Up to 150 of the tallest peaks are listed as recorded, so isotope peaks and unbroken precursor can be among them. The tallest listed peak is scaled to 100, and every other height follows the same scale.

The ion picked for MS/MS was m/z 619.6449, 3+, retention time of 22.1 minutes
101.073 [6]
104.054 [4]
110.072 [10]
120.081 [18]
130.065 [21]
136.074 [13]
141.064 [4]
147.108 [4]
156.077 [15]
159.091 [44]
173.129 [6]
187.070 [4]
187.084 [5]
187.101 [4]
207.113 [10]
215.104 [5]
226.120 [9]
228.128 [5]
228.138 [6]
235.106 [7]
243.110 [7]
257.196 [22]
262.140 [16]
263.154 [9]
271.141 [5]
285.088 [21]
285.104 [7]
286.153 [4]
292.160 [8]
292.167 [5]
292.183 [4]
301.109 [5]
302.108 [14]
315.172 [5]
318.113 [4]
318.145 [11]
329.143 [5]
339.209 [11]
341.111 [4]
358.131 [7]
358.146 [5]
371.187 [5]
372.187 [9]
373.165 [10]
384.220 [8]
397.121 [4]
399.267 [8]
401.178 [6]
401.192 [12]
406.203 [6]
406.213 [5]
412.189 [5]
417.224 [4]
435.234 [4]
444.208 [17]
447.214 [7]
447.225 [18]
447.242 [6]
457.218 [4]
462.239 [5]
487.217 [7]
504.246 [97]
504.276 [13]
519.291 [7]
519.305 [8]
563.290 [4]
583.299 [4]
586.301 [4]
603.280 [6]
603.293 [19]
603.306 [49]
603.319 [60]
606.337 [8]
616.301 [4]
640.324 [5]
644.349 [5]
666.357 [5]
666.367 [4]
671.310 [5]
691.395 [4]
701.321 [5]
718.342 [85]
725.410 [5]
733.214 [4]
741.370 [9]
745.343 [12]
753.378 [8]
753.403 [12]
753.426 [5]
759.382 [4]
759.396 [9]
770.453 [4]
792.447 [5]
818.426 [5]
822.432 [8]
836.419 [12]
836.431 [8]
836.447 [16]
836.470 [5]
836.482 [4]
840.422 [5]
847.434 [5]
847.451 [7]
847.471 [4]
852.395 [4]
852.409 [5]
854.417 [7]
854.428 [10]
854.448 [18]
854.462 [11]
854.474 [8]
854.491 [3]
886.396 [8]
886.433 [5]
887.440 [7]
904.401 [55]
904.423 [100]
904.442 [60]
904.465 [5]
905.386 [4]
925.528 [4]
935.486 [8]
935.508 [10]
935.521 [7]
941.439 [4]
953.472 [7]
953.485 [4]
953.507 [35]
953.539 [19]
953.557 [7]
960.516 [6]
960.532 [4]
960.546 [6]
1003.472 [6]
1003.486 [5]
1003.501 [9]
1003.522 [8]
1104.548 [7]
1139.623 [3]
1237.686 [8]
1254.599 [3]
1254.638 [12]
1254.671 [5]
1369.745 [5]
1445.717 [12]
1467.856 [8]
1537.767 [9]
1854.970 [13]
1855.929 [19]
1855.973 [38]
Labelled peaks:
mz,ion
904.423,y8
504.246,y5
718.342,y7
603.306,y6
159.091,immonium W
953.507,b8
854.448,b7
447.225,y4
120.081,immonium F
444.208,y8-NH3²⁺
262.140,y2
136.074,immonium Y
1254.638,b10
753.403,b6
935.508,b8-H2O
207.113,internal SF-CO
373.165,y3-NH3
372.187,y3-H2O
886.396,y8-H2O
836.431,b7-H2O
292.160,b2
606.337,b5
487.217,y5-NH3
235.106,internal SF
1104.548,y10
519.291,b4
243.110,internal GGQ
228.138,internal NI
101.073,immonium Q
406.203,b3
1003.472,y9
187.084,y3-NH3²⁺
847.434,y15²⁺
701.321,y7-NH3
725.410,a6
215.104,y4-H2O²⁺
462.239,internal NISF
329.143,internal DVGG
315.172,internal NIS
925.528,a8
435.234,internal SFTV
286.153,internal VW
586.301,y6-NH3
1139.623,b9
Call: YKNISFTVWDVGGQDK [near certain]
Precursor error: +1.3 ppm
Matched intensity: 43%
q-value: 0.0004
Precursor neutral mass: 1855.913 Da
Order not shown by the fragments: G13-Q14, D15-K16

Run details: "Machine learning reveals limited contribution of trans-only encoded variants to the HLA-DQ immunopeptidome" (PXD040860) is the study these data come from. The sample was taken from Homo sapiens. Recorded for this sample: run type: fraction series; strain: IHW09060; material: HLA-homozygous B lymphoblastoid cells; medium: RPMI with 15% fetal bovine serum and sodium pyruvate; extract: HLA-DQ-bound peptides (SPVL3 antibody affinity eluate); fraction: RP-HPLC fraction 23. Take into account that no protease digestion was applied to these peptides. Instrument = TripleTOF 5600.